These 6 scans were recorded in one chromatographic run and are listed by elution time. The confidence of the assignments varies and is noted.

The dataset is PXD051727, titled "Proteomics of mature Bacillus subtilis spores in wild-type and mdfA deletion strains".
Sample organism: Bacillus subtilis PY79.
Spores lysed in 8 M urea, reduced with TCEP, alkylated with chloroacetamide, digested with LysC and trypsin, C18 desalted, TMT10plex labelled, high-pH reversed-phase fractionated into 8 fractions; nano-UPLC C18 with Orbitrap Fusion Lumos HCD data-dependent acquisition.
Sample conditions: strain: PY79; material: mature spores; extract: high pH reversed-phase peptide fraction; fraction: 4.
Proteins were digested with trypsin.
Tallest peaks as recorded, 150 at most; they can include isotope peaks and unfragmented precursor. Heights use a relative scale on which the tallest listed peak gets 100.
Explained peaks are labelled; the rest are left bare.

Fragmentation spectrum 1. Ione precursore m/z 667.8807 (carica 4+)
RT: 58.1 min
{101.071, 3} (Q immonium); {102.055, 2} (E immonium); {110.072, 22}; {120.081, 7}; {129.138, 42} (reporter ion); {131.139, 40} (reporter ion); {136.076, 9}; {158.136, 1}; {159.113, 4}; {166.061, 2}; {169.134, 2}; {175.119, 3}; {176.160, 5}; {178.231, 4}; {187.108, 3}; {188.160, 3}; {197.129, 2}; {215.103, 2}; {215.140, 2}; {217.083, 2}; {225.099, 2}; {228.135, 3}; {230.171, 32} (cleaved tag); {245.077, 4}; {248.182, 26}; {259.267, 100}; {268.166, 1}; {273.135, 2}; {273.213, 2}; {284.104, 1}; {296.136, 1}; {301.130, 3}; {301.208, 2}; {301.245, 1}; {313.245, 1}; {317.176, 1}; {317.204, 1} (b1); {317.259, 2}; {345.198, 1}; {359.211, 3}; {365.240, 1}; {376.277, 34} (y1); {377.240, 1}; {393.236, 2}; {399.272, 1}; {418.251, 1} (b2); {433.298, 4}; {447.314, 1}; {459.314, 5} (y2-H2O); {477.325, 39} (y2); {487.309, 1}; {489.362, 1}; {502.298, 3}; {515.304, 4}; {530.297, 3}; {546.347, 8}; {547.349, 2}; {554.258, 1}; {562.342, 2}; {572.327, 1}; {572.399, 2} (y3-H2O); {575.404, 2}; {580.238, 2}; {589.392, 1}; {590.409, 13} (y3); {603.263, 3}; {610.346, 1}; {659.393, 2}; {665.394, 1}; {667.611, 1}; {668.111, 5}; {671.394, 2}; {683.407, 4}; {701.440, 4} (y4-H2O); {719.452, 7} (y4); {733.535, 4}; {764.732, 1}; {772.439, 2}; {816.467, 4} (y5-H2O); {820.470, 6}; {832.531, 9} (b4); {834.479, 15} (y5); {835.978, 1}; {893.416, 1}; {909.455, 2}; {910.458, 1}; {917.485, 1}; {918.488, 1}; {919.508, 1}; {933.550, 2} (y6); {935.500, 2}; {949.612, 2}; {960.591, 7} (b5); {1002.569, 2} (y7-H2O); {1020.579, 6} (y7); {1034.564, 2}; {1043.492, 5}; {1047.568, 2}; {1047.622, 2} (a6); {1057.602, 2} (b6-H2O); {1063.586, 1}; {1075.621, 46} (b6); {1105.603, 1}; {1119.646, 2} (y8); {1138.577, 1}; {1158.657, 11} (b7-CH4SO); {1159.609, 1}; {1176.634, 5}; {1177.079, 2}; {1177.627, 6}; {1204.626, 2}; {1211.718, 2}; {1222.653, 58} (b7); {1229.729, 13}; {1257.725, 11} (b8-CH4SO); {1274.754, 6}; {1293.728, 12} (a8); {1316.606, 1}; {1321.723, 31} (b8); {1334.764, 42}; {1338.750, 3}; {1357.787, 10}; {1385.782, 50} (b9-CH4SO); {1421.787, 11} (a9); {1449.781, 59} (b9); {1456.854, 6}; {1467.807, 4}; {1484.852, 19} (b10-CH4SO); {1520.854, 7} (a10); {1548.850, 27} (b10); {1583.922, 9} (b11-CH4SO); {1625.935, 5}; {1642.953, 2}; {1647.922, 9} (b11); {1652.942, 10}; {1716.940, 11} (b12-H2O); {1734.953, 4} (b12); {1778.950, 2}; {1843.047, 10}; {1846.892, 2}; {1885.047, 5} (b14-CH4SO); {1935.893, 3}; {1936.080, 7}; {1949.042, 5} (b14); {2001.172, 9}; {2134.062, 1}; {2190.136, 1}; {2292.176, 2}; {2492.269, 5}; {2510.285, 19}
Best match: (tmt)-STGK(tmt)QDM(ox)VQVVSVDELTK(tmt) selected as M+1
Chance of being right: 99%
Calculated monoisotopic mass: 2666.4769 Da
Explained intensity: 56%
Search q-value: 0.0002
Protein: Menaquinol:cytochrome c reductase iron-sulfur subunit (qcrA, P46911)
Position in protein: 43-60
Protein's organism: Bacillus subtilis

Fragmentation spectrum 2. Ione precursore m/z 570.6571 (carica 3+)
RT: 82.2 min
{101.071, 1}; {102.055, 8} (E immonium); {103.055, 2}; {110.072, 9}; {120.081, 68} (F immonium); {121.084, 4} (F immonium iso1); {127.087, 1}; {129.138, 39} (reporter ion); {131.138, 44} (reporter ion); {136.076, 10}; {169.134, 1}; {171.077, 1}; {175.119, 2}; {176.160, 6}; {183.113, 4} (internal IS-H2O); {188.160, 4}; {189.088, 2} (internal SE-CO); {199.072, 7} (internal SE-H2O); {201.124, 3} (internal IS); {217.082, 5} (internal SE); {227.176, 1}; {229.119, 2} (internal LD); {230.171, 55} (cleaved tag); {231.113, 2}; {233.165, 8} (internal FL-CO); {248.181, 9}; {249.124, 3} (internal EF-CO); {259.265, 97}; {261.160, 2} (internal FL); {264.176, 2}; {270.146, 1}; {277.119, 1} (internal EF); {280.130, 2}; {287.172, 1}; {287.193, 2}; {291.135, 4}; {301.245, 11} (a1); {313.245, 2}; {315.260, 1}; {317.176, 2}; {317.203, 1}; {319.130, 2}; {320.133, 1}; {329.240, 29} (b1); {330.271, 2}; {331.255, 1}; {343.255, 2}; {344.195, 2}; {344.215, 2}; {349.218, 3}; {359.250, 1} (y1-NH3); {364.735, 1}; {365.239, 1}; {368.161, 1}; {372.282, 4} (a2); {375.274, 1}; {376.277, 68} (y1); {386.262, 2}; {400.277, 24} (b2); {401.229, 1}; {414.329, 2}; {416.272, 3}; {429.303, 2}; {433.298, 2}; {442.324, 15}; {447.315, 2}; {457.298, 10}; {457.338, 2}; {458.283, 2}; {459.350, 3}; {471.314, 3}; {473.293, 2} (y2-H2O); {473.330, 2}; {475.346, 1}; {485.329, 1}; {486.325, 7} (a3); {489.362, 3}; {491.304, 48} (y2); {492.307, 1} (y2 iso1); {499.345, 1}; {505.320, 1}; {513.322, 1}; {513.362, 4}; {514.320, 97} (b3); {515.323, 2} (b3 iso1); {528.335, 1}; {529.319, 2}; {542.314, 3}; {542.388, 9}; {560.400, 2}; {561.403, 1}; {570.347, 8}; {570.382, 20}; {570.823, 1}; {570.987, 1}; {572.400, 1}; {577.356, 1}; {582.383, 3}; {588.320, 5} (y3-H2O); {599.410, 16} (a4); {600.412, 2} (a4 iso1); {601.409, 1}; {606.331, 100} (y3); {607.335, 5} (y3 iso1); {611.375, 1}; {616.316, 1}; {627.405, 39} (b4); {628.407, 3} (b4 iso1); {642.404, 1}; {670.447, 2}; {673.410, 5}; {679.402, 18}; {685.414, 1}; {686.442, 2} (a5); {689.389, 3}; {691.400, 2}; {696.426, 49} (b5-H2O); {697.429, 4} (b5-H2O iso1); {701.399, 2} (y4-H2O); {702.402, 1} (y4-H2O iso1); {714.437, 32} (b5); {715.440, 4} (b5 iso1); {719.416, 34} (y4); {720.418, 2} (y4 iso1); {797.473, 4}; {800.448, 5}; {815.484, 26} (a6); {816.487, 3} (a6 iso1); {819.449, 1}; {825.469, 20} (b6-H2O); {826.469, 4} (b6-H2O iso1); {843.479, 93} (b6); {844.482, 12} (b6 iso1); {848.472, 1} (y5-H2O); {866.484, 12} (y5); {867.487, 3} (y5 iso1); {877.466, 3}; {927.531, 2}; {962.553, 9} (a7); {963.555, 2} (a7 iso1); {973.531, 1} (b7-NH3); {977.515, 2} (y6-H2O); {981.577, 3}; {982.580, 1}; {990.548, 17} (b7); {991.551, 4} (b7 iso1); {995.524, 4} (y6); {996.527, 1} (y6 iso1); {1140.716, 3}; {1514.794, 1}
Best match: (tmt)-VANISEFLDDK(tmt) selected as M+1
Chance of being right: 99%
Calculated monoisotopic mass: 1707.9449 Da
Explained intensity: 74%
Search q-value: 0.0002
Protein: Lipoate-protein ligase LplJ (lplJ, O07608)
Position in protein: 182-192
Protein's organism: Bacillus subtilis

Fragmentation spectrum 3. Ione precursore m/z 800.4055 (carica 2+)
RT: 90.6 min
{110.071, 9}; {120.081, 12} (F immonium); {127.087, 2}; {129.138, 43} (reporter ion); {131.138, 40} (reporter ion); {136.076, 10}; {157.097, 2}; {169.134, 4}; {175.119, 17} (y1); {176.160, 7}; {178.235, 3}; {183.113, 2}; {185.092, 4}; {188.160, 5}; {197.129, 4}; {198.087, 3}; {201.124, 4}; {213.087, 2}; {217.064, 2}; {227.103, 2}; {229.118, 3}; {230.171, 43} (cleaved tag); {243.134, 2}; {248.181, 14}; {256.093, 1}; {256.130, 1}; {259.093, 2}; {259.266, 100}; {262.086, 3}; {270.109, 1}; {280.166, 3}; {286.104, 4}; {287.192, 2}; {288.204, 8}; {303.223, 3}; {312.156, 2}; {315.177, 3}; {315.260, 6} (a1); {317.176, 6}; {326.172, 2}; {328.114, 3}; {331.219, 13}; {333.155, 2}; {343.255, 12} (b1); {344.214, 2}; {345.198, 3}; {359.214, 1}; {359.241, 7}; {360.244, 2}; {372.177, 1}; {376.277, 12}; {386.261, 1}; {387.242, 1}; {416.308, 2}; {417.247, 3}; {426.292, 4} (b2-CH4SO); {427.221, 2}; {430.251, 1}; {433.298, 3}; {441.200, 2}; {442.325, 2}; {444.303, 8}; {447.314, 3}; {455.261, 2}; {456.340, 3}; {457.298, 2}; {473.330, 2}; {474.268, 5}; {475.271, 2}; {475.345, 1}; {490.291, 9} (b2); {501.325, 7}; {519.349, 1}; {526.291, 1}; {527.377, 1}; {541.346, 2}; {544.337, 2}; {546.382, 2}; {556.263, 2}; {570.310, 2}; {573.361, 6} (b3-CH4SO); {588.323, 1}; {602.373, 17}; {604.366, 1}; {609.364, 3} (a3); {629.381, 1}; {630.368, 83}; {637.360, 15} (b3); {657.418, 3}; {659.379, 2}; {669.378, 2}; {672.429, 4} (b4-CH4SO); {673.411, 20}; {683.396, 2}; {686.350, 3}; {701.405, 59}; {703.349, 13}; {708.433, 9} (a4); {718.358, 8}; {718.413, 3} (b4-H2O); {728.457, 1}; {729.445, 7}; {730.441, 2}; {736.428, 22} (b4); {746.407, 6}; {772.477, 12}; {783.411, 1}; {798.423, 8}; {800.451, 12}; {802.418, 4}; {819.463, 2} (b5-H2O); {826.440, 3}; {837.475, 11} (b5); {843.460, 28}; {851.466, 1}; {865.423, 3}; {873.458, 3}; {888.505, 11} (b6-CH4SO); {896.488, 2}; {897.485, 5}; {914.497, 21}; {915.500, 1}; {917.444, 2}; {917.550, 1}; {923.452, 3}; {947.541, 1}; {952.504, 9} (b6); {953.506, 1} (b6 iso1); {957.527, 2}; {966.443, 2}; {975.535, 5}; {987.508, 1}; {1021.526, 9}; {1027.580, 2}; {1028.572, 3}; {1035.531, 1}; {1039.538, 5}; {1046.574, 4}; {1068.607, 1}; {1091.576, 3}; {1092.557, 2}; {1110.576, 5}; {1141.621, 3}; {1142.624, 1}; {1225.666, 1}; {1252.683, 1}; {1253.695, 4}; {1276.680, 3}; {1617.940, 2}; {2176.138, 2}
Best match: (tmt)-IM(ox)FVTDEEVDR selected as M+1
Chance of being right: 65%
Next best: none of these (prob. 35%)

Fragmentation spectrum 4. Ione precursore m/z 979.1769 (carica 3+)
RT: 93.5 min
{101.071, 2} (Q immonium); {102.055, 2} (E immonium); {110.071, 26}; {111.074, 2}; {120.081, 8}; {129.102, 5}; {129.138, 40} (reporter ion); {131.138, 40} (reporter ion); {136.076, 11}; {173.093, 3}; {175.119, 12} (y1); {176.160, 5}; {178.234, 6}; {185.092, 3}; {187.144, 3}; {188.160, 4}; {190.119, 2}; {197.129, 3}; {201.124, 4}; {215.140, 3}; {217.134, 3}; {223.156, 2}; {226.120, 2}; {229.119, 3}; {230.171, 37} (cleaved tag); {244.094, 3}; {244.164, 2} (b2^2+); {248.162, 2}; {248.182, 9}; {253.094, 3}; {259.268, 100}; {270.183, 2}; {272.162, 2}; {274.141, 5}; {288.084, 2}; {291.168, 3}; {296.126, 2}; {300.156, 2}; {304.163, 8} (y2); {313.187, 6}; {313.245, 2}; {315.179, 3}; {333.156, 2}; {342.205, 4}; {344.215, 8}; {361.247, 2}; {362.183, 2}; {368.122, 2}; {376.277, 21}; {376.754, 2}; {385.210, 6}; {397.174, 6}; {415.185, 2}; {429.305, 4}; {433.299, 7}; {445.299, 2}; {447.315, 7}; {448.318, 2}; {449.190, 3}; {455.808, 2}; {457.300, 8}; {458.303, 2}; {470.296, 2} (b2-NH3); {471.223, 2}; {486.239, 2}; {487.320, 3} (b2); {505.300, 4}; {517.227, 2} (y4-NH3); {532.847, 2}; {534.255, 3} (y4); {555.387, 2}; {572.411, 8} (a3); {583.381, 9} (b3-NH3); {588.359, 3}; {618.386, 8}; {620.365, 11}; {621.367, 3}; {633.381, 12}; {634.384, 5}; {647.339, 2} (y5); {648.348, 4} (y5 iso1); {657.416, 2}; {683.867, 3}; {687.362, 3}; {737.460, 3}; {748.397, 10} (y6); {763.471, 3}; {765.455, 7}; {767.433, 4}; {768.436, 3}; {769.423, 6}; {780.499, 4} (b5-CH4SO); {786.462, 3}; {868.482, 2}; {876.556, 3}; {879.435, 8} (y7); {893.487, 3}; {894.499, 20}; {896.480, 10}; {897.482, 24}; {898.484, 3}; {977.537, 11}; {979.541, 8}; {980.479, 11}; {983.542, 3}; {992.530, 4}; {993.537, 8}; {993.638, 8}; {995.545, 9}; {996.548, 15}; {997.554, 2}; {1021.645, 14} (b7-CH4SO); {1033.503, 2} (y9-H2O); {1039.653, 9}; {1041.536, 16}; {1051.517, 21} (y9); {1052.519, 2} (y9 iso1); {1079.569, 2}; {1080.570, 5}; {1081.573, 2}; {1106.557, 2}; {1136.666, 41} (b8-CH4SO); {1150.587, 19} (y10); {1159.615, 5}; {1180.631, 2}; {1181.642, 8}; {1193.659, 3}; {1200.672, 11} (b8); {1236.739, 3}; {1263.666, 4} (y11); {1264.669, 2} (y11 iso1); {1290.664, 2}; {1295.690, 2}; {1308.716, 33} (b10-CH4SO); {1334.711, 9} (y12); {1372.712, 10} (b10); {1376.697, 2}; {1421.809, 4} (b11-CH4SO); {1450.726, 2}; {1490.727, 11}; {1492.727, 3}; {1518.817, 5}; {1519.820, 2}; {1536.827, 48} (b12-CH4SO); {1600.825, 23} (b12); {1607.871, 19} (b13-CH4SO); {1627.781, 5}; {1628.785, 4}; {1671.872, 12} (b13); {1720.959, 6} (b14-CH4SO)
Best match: (tmt)-TRIPM(ox)LQN(deam)GDIDAIVATMTITEER selected as M+1
Chance of being right: 85%
Next best: none of these (prob. 15%)
Calculated monoisotopic mass: 2933.5041 Da
Explained intensity: 42%
Protein: ABC transporter glutamine-binding protein GlnH (glnH, O34563)
Position in protein: 100-123
Protein's organism: Bacillus subtilis

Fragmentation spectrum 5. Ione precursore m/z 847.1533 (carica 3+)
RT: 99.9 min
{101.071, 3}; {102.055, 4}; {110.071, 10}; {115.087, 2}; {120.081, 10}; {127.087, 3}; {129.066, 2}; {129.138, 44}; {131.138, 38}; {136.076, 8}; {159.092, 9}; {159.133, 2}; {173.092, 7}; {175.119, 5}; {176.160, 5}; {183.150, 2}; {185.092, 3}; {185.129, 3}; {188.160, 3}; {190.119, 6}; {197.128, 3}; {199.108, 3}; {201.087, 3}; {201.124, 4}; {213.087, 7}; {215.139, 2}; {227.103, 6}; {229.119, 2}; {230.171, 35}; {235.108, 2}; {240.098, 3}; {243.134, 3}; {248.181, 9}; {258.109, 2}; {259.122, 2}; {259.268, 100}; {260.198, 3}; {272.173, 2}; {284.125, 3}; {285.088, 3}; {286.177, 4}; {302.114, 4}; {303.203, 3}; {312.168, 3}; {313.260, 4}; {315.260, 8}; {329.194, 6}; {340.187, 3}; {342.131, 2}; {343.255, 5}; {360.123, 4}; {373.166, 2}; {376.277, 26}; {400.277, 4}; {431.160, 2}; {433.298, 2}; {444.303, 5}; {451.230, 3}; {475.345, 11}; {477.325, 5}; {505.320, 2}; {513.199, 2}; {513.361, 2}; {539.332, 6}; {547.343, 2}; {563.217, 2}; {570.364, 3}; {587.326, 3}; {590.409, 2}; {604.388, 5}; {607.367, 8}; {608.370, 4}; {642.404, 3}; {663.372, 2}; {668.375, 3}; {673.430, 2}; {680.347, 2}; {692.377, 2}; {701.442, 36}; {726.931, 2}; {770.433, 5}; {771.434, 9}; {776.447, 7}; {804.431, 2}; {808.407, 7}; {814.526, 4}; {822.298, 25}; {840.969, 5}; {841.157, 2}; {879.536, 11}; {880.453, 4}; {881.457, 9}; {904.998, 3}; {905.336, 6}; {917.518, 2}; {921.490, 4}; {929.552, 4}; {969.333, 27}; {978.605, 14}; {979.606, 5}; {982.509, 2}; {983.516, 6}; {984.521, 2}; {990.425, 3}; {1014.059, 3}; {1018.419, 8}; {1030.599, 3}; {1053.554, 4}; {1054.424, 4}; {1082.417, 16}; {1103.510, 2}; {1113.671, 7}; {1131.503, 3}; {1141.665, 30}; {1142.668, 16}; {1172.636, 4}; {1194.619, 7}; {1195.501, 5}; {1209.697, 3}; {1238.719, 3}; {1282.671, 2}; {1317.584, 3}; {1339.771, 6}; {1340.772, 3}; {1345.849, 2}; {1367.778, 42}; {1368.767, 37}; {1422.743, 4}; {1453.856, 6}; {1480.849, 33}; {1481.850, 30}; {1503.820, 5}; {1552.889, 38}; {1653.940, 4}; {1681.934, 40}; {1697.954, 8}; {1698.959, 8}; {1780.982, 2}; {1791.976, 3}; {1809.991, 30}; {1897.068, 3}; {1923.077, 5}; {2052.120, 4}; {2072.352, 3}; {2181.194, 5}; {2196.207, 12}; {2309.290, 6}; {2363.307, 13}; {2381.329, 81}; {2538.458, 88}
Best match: no confident match

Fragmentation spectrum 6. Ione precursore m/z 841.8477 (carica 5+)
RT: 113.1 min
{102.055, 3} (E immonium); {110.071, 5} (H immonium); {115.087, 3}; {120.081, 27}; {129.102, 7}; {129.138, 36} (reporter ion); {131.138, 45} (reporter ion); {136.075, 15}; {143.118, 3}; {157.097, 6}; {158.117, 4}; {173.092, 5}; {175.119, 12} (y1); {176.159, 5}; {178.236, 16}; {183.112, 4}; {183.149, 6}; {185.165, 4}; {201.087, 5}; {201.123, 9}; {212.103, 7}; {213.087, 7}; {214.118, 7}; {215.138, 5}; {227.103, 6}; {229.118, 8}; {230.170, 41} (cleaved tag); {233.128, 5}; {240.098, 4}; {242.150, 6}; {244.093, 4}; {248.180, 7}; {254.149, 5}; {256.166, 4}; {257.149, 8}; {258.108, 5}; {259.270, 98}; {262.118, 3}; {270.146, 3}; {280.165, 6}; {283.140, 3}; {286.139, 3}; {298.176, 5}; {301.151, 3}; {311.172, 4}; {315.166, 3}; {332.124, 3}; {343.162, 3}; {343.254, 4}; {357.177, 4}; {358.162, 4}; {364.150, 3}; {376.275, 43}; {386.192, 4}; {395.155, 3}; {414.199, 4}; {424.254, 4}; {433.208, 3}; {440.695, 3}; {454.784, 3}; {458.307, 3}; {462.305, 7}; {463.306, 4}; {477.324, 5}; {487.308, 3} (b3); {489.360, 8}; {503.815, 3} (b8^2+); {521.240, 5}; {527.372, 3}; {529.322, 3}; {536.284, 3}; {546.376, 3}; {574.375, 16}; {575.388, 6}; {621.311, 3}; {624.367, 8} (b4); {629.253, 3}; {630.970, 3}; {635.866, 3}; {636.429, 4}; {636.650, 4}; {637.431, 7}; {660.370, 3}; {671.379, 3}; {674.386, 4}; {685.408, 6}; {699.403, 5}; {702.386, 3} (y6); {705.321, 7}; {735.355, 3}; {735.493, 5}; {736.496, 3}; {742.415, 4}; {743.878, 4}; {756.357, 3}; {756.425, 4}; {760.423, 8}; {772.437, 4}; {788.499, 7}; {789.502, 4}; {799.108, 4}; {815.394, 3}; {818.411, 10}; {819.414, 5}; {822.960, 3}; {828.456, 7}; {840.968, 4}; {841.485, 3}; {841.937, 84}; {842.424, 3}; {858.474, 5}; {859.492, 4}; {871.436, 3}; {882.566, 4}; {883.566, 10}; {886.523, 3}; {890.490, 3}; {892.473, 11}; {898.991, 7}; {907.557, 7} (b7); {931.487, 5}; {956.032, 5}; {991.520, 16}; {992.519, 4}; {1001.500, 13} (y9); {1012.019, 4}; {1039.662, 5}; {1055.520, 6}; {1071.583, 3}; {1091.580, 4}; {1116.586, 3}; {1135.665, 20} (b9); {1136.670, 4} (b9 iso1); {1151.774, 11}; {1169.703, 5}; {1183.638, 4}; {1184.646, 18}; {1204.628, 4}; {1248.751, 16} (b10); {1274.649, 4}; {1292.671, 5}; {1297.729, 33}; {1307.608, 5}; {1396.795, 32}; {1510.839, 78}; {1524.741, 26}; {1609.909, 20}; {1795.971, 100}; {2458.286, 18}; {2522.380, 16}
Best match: (tmt)-VTGHLLGVEIPNPSM(ox)ISEEVIIVAEDLTPSDTAQLNR selected as M+2
Chance of being right: 55%
Next best: (tmt)-VTGHLLGVEIPN(deam)PSM(ox)ISEEVIIVAEDLTPSDTAQLNR selected as M+1 (prob. 5%); none of these (prob. 40%)
Deamidation and a 13C precursor both add about 1 Da.